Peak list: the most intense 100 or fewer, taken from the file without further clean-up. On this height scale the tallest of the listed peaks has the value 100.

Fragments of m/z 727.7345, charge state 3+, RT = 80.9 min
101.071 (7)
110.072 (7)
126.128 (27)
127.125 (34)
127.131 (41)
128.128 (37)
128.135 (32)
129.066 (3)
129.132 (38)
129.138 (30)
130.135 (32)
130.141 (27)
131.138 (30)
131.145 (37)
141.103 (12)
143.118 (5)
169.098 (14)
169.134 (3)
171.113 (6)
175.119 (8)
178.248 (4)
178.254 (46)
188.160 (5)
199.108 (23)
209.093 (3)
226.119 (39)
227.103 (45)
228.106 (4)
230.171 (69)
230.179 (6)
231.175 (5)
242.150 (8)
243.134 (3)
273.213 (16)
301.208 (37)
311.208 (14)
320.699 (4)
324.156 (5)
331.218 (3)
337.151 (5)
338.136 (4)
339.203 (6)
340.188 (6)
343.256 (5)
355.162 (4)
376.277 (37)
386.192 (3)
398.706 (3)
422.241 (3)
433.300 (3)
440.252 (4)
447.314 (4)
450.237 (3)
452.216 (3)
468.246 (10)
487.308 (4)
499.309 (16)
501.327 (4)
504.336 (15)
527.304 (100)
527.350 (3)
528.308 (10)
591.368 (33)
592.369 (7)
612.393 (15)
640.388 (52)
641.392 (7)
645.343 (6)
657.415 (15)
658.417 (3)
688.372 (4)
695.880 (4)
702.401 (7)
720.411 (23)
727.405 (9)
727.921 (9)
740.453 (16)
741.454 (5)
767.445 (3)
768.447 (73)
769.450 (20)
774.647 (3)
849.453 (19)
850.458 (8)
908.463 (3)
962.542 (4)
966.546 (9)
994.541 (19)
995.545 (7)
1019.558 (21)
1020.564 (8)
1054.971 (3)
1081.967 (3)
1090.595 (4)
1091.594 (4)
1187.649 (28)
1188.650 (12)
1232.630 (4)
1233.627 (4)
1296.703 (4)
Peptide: (tmt)-APELQPEPAGLEESQK(tmt)
Estimated probability: 99%
Modifications: a TMT 6/10/11-plex tag on the N-terminus and a TMT 6/10/11-plex tag on K16
Molecular formula: C90[13C]8H159N21[15N]2O32
Precursor error: +3.9 ppm
Backbone bonds with an ion: 13 of 15
Species: Desulfitobacterium hafniense
Precursor neutral mass: 2180.182 Da
Order not shown by the fragments: P2-E3, P6-E7
Ion assignments:
- b3, 527.304
- b5, 768.447
- cleaved tag, 230.171
- b4, 640.388
- internal PE, 227.103
- reporter ion, 127.131
- internal QP, 226.119
- reporter ion, 129.132
- y1, 376.277
- b1, 301.208
- reporter ion, 131.145
- reporter ion, 128.128
- reporter ion, 127.125
- y3, 591.368
- reporter ion, 130.135
- reporter ion, 128.135
- reporter ion, 131.138
- reporter ion, 129.138
- y9, 1187.649
- reporter ion, 126.128
- reporter ion, 130.141
- y4, 720.411
- internal PE-CO, 199.108
- y7, 1019.558
- b5 isotope, 769.450
- b7, 994.541
- y5, 849.453
- a1, 273.213
- a5, 740.453
- a3, 499.309
- y2, 504.336
- a4, 612.393
- internal PA, 169.098
- y9 isotope, 1188.650
- internal PA-CO, 141.103
- internal PELQ, 468.246
- b3 isotope, 528.308
- a7, 966.546
- y5 isotope, 850.458
- internal LQ, 242.150
- y7 isotope, 1020.564
- b7 isotope, 995.545
- imm. Q, 101.071
- b4 isotope, 641.392
- y4-H2O, 702.401
- y3 isotope, 592.369
- internal PEL, 340.188
- internal LQP, 339.203
- internal GL, 171.113
- internal PEP, 324.156
- cleaved tag isotope, 231.175
- internal GL-CO, 143.118
- internal QPE-H2O, 337.151
- a5 isotope, 741.454
- y6, 962.542
- y2-NH3, 487.308
- y8, 1090.595
- internal PE isotope, 228.106
- internal QPE, 355.162
- y8 isotope, 1091.594
- internal PE-H2O, 209.093
- internal AG, 129.066
- internal EL, 243.134
- internal QPEP, 452.216

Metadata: The sample comes from Desulfitobacterium hafniense DCB-2. Experimental condition: strain: DCB-2; material: cells; extract: OFF-Gel peptide fraction; fraction: 01. Protein cleavage by trypsin. Instrument and fragmentation method: Orbitrap Fusion Lumos, HCD.